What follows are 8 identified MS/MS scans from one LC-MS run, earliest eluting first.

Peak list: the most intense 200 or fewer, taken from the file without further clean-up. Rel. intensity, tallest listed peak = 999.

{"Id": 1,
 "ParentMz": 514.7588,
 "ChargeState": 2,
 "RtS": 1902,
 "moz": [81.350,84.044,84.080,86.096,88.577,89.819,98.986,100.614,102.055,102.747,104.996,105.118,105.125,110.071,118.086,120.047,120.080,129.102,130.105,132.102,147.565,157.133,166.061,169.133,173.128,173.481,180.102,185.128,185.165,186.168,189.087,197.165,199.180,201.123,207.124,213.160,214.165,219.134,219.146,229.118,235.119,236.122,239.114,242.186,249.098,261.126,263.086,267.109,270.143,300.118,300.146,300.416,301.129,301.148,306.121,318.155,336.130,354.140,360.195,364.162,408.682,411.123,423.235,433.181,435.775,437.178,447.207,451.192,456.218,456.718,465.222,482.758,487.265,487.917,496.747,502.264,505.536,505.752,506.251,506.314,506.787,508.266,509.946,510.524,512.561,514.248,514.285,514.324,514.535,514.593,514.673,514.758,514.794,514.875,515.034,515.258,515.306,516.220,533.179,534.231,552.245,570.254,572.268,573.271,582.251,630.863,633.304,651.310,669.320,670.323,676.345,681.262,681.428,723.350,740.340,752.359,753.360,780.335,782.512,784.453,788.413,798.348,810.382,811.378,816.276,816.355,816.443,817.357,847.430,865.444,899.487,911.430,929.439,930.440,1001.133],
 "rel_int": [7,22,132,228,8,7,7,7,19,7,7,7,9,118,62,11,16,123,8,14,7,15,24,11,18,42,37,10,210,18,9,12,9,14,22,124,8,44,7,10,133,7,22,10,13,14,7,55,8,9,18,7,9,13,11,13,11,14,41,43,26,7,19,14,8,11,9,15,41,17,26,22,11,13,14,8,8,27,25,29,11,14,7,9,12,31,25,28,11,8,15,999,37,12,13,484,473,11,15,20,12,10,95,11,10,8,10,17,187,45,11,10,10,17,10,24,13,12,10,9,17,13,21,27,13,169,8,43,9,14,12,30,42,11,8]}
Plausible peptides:
1. VLM(+15.99)PHESTV [99%]
Monoisotopic mass: 1027.5008 Da | Error: +2.2 ppm | Share of listed intensity explained: 59%
Peaks accounted for:
imm. E-H2O: 84.044
imm. L/I: 86.096
imm. E: 102.055
imm. H: 110.071
y1: 118.086
a2: 185.165
a2 isotope: 186.168
int ST: 189.087
y2-H2O: 201.123
int PH-CO: 207.124
b2: 213.160
b2 isotope: 214.165
y2: 219.134
int PH: 235.119
int PH isotope: 236.122
int HE-CO: 239.114
int HE-H2O: 249.098
int LM(+15.99): 261.126
int HE: 267.109
int HES-H2O: 336.130
int HES: 354.140
b3: 360.195
int PHE: 364.162
y7 2+: 408.682
int PHES: 451.192
b8 2+: 456.218
b8 2+ isotope: 456.718
y8 2+: 465.222
precursor-CH4SO 2+: 482.758
precursor-H2O 2+: 505.752
precursor-H2O 2+ isotope: 506.251
precursor 2+: 514.758
int PHEST: 552.245
y5: 572.268
y5 isotope: 573.271
y6-H2O: 651.310
y6: 669.320
y6 isotope: 670.323
b6: 723.350
y7-CH4SO: 752.359
y7-CH4SO isotope: 753.360
y7-H2O: 798.348
b7: 810.382
y7: 816.355
y7 isotope: 817.357
b8-CH4SO: 847.430
y8-CH4SO: 865.444
b8: 911.430
y8: 929.439
y8 isotope: 930.440

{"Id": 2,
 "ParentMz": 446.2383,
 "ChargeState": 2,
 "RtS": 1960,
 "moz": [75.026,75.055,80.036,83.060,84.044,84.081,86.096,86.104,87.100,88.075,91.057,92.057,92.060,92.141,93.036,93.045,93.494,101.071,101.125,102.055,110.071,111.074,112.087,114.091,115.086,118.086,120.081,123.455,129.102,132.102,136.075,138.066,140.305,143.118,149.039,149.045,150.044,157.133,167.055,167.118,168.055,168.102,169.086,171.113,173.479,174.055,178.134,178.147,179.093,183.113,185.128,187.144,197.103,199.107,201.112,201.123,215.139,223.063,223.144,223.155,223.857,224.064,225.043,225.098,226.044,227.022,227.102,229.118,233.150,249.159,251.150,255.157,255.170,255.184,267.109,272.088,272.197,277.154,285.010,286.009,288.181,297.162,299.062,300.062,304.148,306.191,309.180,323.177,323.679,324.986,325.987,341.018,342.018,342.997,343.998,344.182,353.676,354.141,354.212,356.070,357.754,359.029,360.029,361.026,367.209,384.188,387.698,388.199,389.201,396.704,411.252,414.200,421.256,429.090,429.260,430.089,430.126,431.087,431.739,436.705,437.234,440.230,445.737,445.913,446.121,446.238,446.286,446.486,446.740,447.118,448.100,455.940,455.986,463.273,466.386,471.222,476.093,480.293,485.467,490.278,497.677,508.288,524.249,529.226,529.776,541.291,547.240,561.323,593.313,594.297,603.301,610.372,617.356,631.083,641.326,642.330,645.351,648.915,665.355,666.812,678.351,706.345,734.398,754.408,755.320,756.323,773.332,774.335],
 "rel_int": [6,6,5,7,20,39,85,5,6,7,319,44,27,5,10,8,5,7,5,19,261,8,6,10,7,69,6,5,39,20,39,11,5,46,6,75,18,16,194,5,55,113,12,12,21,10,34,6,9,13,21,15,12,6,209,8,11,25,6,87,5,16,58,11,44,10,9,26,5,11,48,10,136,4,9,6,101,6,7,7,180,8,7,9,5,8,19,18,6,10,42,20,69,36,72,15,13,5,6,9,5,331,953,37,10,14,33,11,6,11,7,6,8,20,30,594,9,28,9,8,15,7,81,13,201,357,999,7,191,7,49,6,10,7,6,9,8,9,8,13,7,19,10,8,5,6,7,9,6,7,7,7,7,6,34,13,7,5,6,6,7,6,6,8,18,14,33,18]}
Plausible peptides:
1. HIGLSHEV [90%]
Monoisotopic mass: 890.4610 Da | Error: +1.2 ppm | Share of listed intensity explained: 18%
Peaks accounted for:
imm. E-H2O: 84.044
imm. L/I: 86.096
imm. L/I isotope: 87.100
imm. E: 102.055
imm. H: 110.071
imm. H isotope: 111.074
y1: 118.086
a2: 223.155
y2-H2O: 229.118
b2: 251.150
b6 2+: 323.177
b6 2+ isotope: 323.679
y3: 384.188
b7 2+: 387.698
b7 2+ isotope: 388.199
b4: 421.256
precursor-H2O 2+: 437.234
precursor 2+: 446.238
precursor 2+ isotope: 446.740
y4: 471.222
a5: 480.293
b5-H2O: 490.278
b5: 508.288
a6: 617.356
y6: 641.326
y6 isotope: 642.330
b6: 645.351
y7: 754.408

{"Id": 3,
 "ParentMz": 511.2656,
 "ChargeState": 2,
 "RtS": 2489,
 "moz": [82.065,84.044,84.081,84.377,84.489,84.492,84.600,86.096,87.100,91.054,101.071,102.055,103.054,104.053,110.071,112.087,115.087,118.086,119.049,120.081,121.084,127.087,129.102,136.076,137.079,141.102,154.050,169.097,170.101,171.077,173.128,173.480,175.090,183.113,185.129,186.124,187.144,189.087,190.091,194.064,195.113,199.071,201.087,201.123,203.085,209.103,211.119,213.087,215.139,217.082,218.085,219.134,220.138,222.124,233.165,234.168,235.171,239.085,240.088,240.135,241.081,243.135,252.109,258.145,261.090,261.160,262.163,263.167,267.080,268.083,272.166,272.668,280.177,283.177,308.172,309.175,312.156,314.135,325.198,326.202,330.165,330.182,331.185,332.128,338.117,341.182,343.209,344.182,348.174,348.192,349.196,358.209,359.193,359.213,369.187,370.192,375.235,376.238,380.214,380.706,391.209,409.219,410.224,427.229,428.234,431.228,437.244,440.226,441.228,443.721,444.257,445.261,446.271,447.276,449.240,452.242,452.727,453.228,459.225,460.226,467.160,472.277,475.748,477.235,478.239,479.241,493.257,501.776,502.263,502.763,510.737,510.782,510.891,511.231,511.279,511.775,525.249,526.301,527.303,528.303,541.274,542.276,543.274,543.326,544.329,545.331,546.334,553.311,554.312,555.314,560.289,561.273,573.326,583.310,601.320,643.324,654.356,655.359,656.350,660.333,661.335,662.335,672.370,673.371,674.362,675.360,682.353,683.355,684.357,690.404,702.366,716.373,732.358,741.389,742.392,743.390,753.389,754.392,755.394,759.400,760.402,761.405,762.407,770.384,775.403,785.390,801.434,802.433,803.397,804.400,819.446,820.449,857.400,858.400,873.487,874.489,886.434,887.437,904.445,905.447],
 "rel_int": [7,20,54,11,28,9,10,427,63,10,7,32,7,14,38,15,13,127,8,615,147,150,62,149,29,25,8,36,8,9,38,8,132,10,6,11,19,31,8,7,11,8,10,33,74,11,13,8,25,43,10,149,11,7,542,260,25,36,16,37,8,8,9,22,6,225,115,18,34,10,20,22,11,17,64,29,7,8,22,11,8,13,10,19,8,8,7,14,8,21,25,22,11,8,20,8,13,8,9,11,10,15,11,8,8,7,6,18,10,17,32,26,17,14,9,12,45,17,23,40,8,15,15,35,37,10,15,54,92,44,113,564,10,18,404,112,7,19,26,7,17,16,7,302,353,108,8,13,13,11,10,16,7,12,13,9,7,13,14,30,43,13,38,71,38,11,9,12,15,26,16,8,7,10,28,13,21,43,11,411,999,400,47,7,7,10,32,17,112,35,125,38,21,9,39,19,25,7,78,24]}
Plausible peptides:
1. SLGTLAMETV [99%]
Monoisotopic mass: 1020.5161 Da | Error: +0.5 ppm | Share of listed intensity explained: 14%
Peaks accounted for:
imm. E-H2O: 84.044
imm. L/I: 86.096
imm. L/I isotope: 87.100
imm. E: 102.055
imm. M: 104.053
y1: 118.086
a2: 173.128
b2-H2O: 183.113
b2: 201.123
y2: 219.134
y2 isotope: 220.138
b3-H2O: 240.135
b3: 258.145
y3-H2O: 330.165
b4-H2O: 341.182
y3: 348.174
b4: 359.193
b5: 472.277
precursor-H2O 2+: 502.263
precursor-H2O 2+ isotope: 502.763
b7-H2O: 656.350
a8: 775.403
b8-H2O: 785.390
b8: 803.397
b8 isotope: 804.400
b9-H2O: 886.434
b9-H2O isotope: 887.437
b9: 904.445
b9 isotope: 905.447
Likely also present: YCAEIAHNV [z=2] - b2 267.080, b3 338.117, y3 369.187, y4 440.226, b4 467.160, y5 553.311, y6 682.353, y7 753.389

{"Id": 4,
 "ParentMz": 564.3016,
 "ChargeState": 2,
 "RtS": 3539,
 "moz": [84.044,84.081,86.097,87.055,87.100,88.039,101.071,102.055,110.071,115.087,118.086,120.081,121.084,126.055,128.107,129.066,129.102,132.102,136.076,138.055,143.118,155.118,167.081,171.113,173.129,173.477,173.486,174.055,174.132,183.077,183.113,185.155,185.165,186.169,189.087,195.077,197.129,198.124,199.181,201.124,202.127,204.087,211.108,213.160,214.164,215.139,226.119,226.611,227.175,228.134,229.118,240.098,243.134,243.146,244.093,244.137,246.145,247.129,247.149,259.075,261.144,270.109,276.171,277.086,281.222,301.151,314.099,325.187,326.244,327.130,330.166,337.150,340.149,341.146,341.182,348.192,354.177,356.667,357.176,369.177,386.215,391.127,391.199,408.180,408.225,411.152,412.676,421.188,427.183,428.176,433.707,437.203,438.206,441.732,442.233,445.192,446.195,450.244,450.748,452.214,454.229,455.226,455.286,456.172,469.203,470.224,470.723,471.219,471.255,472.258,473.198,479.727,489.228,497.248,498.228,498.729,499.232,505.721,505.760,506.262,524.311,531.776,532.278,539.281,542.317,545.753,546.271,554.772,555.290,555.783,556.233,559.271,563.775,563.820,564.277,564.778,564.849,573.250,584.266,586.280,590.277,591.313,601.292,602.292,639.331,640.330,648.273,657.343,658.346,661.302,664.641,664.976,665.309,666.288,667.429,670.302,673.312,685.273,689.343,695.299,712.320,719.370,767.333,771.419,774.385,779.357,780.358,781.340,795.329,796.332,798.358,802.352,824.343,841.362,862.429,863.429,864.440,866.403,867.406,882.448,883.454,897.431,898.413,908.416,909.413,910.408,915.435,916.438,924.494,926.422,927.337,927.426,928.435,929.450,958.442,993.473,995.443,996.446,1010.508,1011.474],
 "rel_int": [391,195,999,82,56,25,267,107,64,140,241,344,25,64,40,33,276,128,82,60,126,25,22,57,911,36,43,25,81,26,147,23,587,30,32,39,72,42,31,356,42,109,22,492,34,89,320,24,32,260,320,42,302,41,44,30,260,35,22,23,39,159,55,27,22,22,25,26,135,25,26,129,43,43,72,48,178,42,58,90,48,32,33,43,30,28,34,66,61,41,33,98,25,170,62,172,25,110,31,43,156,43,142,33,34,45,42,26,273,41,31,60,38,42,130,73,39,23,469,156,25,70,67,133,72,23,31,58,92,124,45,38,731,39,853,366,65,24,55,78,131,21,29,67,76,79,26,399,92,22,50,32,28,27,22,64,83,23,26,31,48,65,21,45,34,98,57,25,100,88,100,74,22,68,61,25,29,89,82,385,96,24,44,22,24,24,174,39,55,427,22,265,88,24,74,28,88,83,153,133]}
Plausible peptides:
1. VILESDPQQV [99%]
Monoisotopic mass: 1126.5870 Da | Error: +1.5 ppm | Share of listed intensity explained: 36%
Peaks accounted for:
imm. E-H2O: 84.044
imm. L/I: 86.097
imm. L/I isotope: 87.100
imm. D: 88.039
imm. Q: 101.071
imm. E: 102.055
y1: 118.086
a2: 185.165
a2 isotope: 186.169
b2: 213.160
b2 isotope: 214.164
y2-H2O: 228.134
y2-NH3: 229.118
y2: 246.145
y2 isotope: 247.149
b3: 326.244
int LES: 330.166
int DPQ: 341.146
int PQQ: 354.177
y3-NH3: 357.176
int SDPQ: 428.176
int LESD: 445.192
int LESD isotope: 446.195
y4-NH3: 454.229
b4: 455.286
int DPQQ: 469.203
y4: 471.255
y4 isotope: 472.258
b5-H2O: 524.311
b5: 542.317
precursor-H2O 2+: 555.290
precursor-NH3 2+: 555.783
y5: 586.280
b6-H2O: 639.331
b6: 657.343
b6 isotope: 658.346
y6: 673.312
y7: 802.352
b8-H2O: 864.440
b8: 882.448
b8 isotope: 883.454
y8-H2O: 897.431
y8-NH3: 898.413
y8: 915.435
y8 isotope: 916.438
b9-NH3: 993.473
b9: 1010.508
Likely also present: SLFKDQM(+15.99)EL [z=2] - y1 132.102, b2 201.124, y2 261.144, b3 348.192, y3 408.180, b5 591.313, b6 719.370, y6 779.357, b7 866.403, y7 926.422, b8 995.443

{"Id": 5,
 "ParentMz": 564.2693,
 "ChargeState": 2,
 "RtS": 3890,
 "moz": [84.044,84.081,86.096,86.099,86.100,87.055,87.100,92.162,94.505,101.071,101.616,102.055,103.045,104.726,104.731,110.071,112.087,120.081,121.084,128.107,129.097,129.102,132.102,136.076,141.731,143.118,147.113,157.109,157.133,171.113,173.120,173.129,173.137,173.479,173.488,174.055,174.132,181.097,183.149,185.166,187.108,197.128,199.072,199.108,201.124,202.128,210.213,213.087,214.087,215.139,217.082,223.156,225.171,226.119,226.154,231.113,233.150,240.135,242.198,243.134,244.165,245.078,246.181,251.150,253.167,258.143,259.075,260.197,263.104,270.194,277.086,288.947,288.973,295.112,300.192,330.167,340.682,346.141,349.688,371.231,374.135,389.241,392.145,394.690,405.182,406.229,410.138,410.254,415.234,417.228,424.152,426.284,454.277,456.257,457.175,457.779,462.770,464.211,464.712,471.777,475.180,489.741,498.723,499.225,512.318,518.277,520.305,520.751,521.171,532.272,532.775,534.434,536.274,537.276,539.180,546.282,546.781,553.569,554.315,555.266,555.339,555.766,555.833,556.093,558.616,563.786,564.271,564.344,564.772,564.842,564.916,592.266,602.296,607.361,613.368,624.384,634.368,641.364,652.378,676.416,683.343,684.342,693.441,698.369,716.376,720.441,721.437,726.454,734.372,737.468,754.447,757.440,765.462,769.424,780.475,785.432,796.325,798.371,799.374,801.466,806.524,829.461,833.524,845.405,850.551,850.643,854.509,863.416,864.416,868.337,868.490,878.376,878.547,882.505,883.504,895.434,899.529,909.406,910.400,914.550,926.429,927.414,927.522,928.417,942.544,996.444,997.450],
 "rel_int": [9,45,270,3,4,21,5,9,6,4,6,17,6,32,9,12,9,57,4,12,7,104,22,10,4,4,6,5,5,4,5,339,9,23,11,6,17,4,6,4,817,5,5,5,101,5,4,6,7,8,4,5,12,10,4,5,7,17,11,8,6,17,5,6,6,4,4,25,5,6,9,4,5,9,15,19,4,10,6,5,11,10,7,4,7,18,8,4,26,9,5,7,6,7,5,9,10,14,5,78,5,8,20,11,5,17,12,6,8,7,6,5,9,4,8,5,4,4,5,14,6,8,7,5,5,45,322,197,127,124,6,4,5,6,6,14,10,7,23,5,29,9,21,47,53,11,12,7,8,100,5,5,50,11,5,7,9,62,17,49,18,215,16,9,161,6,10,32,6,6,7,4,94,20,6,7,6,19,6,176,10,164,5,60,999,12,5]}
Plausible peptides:
1. SLEDFM(+15.99)EKL [99%]
Monoisotopic mass: 1126.5216 Da | Error: +2.1 ppm | Share of listed intensity explained: 31%
Peaks accounted for:
imm. E-H2O: 84.044
imm. K-NH3: 84.081
imm. L/I: 86.096
imm. E: 102.055
imm. F: 120.081
imm. F isotope: 121.084
y1: 132.102
a2: 173.129
b2: 201.124
b2 isotope: 202.128
y2: 260.197
b3: 330.167
y3-H2O: 371.231
int EDF-H2O: 374.135
y3: 389.241
int EDF: 392.145
int M(+15.99)EK: 405.182
int DFM(+15.99): 410.138
int FM(+15.99)E: 424.152
y7 2+: 464.211
y7 2+ isotope: 464.712
b8 2+: 498.723
b8 2+ isotope: 499.225
y8 2+: 520.751
precursor-CH4SO 2+: 532.272
precursor-CH4SO 2+ isotope: 532.775
y4: 536.274
y4 isotope: 537.276
int EDFM(+15.99): 539.180
precursor-H2O 2+: 555.266
precursor-H2O 2+ isotope: 555.766
precursor 2+: 564.271
precursor 2+ isotope: 564.772
b5: 592.266
y5: 683.343
y5 isotope: 684.342
y6-CH4SO: 734.372
y6: 798.371
y6 isotope: 799.374
y7-CH4SO: 863.416
y7-CH4SO isotope: 864.416
b7: 868.337
y7-H2O: 909.406
y7: 927.414
y7 isotope: 928.417
b8: 996.444
b8 isotope: 997.450

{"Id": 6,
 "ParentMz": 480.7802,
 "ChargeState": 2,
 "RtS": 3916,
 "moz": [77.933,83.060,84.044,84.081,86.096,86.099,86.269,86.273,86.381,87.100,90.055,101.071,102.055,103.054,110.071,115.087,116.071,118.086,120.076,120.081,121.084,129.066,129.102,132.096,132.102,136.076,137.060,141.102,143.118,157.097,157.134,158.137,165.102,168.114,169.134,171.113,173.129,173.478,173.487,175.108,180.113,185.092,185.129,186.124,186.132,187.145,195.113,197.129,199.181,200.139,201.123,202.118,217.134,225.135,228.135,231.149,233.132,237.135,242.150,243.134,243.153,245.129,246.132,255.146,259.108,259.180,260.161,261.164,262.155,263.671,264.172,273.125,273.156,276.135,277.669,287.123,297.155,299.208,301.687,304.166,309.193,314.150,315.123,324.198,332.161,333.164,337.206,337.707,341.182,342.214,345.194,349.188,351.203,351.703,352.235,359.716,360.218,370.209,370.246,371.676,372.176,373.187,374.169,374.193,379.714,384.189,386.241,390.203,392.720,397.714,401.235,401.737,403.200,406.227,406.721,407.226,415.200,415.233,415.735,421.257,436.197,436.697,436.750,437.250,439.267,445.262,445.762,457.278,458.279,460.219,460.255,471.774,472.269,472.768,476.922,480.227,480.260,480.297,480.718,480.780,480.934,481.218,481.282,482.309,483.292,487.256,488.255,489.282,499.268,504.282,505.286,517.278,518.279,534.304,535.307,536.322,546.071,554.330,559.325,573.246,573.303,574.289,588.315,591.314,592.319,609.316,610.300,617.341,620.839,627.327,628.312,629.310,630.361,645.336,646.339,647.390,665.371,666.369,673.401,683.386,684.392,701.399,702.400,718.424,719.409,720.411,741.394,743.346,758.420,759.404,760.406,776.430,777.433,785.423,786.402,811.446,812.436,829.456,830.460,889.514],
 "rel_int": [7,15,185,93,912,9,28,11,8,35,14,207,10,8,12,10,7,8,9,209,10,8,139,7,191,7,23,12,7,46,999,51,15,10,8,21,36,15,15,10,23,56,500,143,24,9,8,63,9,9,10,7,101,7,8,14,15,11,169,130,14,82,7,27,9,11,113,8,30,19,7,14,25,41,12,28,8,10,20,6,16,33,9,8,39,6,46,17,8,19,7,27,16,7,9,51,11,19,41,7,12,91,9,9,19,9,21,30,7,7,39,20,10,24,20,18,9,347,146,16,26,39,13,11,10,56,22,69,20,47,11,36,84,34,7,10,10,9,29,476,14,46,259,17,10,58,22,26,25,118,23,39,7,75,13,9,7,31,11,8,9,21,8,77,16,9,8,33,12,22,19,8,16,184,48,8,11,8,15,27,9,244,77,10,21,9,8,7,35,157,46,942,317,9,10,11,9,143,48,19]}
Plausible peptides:
1. ALGKSPFQL [99%]
Monoisotopic mass: 959.5440 Da | Error: +1.9 ppm | Share of listed intensity explained: 81%
Peaks accounted for:
imm. Q-NH3: 84.044
imm. K-NH3: 84.081
imm. L/I: 86.096
imm. Q: 101.071
imm. F: 120.081
imm. F isotope: 121.084
y1: 132.102
int LG-CO: 143.118
int SP-CO: 157.097
a2: 157.134
a2 isotope: 158.137
int LG: 171.113
int SP: 185.092
b2: 185.129
int GK: 186.124
b2 isotope: 186.132
int PF-CO: 217.134
b3: 242.150
y2-NH3: 243.134
b3 isotope: 243.153
int PF: 245.129
int PF isotope: 246.132
int GKS-H2O: 255.146
y2: 260.161
y2 isotope: 261.164
int GKS: 273.156
int FQ: 276.135
b6 2+: 277.669
int LGK: 299.208
int SPF-H2O: 314.150
int SPF: 332.161
int SPF isotope: 333.164
b7 2+: 351.203
b7 2+ isotope: 351.703
b4-H2O: 352.235
int GKSP: 370.209
b4: 370.246
int PFQ: 373.187
int PFQ isotope: 374.193
y7-H2O 2+: 379.714
int LGKS: 386.241
y3-NH3: 390.203
b8-H2O 2+: 406.227
b8-NH3 2+: 406.721
b8-NH3 2+ isotope: 407.226
b8 2+: 415.233
b8 2+ isotope: 415.735
y8-NH3 2+: 436.750
y8-NH3 2+ isotope: 437.250
b5-H2O: 439.267
y8 2+: 445.262
y8 2+ isotope: 445.762
b5: 457.278
b5 isotope: 458.279
int SPFQ: 460.219
int KSPF: 460.255
precursor-H2O 2+: 471.774
precursor-NH3 2+: 472.269
precursor-NH3 2+ isotope: 472.768
precursor 2+: 480.780
precursor 2+ isotope: 481.282
y4-NH3: 487.256
y4-NH3 isotope: 488.255
y4: 504.282
y4 isotope: 505.286
b6-H2O: 536.322
b6: 554.330
y5-H2O: 573.303
y5-NH3: 574.289
y5: 591.314
y5 isotope: 592.319
a7: 673.401
b7-H2O: 683.386
b7-H2O isotope: 684.392
b7: 701.399
b7 isotope: 702.400
y6: 719.409
y6 isotope: 720.411
y7-H2O: 758.420
y7-NH3: 759.404
y7-NH3 isotope: 760.406
y7: 776.430
y7 isotope: 777.433
b8-H2O: 811.446
b8-NH3: 812.436
b8: 829.456
b8 isotope: 830.460
y8: 889.514

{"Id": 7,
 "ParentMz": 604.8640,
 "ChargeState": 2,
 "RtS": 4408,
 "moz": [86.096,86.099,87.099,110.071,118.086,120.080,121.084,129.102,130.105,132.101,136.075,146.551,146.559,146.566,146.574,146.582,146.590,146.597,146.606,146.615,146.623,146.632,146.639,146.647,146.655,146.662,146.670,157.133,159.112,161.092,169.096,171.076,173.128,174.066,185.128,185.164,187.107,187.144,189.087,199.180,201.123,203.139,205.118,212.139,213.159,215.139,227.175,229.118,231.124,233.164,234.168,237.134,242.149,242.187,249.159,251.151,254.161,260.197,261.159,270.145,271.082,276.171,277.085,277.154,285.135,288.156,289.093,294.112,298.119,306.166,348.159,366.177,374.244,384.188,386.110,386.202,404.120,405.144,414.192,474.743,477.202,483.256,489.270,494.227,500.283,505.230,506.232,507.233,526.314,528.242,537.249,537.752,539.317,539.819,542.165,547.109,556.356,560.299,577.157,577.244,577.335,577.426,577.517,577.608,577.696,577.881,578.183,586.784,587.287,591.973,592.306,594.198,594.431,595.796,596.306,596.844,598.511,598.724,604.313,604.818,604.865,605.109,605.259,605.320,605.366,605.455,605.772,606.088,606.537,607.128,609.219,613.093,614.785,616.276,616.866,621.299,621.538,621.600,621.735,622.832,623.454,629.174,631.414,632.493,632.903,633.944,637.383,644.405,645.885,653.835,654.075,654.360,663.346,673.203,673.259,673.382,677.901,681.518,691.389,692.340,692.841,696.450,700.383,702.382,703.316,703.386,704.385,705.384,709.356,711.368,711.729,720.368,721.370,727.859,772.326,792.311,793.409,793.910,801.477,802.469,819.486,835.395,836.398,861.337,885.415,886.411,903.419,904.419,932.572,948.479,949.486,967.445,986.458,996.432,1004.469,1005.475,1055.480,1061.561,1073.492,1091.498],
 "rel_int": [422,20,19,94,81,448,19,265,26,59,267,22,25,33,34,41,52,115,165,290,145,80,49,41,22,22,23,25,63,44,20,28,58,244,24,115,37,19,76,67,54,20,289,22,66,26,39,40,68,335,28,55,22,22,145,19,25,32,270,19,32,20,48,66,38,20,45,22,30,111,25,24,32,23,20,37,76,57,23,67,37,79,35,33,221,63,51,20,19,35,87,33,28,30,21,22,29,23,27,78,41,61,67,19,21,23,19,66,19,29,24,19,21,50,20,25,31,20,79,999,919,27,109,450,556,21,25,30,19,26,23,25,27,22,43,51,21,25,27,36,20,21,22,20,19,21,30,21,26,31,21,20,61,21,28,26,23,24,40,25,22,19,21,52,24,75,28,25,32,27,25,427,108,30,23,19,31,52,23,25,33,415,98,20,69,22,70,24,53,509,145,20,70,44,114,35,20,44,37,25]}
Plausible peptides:
1. YLLKHFFKL [90%]
Monoisotopic mass: 1207.7118 Da | Error: +1.4 ppm | Share of listed intensity explained: 19%
Peaks accounted for:
imm. L/I: 86.096
imm. L/I isotope: 87.099
imm. H: 110.071
imm. F: 120.080
imm. F isotope: 121.084
y1: 132.101
imm. Y: 136.075
y2-H2O: 242.187
a2: 249.159
y2: 260.197
b2: 277.154
b8 2+: 539.317
b8 2+ isotope: 539.819
precursor 2+: 604.865
b5-H2O: 637.383
y5: 691.389
b6: 802.469
y6: 819.486
y7: 932.572

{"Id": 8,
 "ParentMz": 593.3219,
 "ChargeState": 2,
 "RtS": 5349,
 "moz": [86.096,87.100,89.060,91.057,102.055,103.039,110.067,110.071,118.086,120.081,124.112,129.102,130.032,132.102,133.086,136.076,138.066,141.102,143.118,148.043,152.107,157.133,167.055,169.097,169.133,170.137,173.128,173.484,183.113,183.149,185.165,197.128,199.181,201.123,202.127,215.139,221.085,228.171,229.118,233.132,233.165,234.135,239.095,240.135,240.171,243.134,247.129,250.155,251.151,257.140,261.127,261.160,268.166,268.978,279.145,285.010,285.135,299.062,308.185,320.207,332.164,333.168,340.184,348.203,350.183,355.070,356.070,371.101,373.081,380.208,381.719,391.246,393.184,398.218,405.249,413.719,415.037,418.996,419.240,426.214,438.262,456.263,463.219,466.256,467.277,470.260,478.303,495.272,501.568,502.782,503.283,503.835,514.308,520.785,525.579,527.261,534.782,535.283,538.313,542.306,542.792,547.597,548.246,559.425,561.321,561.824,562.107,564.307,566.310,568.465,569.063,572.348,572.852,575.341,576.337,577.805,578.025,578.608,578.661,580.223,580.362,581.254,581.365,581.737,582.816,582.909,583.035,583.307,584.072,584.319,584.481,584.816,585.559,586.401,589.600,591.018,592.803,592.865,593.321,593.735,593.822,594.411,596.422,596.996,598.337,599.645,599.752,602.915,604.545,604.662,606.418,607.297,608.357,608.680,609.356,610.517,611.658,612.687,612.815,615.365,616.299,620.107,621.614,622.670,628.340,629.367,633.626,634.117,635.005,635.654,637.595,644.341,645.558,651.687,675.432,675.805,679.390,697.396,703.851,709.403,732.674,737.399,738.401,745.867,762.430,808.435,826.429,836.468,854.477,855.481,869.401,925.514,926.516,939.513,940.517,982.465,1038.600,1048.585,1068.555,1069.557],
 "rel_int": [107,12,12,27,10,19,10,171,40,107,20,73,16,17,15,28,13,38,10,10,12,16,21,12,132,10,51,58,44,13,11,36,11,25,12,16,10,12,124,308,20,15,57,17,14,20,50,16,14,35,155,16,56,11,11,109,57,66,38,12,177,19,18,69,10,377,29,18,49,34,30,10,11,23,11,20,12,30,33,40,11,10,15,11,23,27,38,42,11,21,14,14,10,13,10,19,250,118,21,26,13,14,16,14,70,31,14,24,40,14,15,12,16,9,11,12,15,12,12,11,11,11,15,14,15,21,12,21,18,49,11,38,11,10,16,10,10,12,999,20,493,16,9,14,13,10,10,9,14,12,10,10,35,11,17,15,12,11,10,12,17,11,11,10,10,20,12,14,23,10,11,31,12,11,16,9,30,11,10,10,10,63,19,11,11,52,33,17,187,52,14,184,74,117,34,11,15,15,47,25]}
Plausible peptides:
1. M(+15.99)IAPLHFLEV [99%]
Monoisotopic mass: 1184.6264 Da | Error: +2.4 ppm | Share of listed intensity explained: 63%
Peaks accounted for:
imm. L/I: 86.096
imm. L/I isotope: 87.100
imm. E: 102.055
imm. H: 110.071
y1: 118.086
imm. F: 120.081
int AP-CO: 141.102
int AP: 169.097
b2-CH4SO: 197.128
int LE-CO: 215.139
y2-H2O: 229.118
a2: 233.132
int FL-CO: 233.165
a2 isotope: 234.135
int LE: 243.134
y2: 247.129
int LH: 251.151
int HF-CO: 257.140
b2: 261.127
int FL: 261.160
b3-CH4SO: 268.166
int HF: 285.135
b3: 332.164
b3 isotope: 333.168
b6 2+: 340.184
int PLH: 348.203
int LHF: 398.218
b7 2+: 413.719
int APLH: 419.240
b8 2+: 470.260
b5-CH4SO: 478.303
int PLHF: 495.272
a5: 514.308
int HFLE: 527.261
b9 2+: 534.782
b9 2+ isotope: 535.283
b5: 542.306
precursor-CH4SO 2+: 561.321
precursor-CH4SO 2+ isotope: 561.824
precursor-H2O 2+: 584.319
precursor-H2O 2+ isotope: 584.816
precursor 2+: 593.321
precursor 2+ isotope: 593.822
int PLHFL: 608.357
int PLHFL isotope: 609.356
b6-CH4SO: 615.365
y5: 644.341
int PLHFLE: 737.399
int PLHFLE isotope: 738.401
b7-CH4SO: 762.430
b7: 826.429
y7-H2O: 836.468
y7: 854.477
y7 isotope: 855.481
y8: 925.514
y8 isotope: 926.516
b8: 939.513
b8 isotope: 940.517
y9: 1038.600
b9: 1068.555
b9 isotope: 1069.557

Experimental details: Origin (species): Homo sapiens. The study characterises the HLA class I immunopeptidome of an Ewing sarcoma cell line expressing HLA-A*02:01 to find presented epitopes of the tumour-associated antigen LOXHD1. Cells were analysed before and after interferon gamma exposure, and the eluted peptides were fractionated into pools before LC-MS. Sample conditions: run type: fraction series; strain: SK-N-MC expressing HLA-A*02:01; material: cells; health: Ewing sarcoma; treatment: interferon gamma; dose: 100 IU/mL; time: 24 h; extract: HLA class I peptides (bb7.2 immunoprecipitation); fraction: 4. Proteolytic digestion was not part of the sample preparation. Note that the data were acquired on Orbitrap Fusion with HCD fragmentation.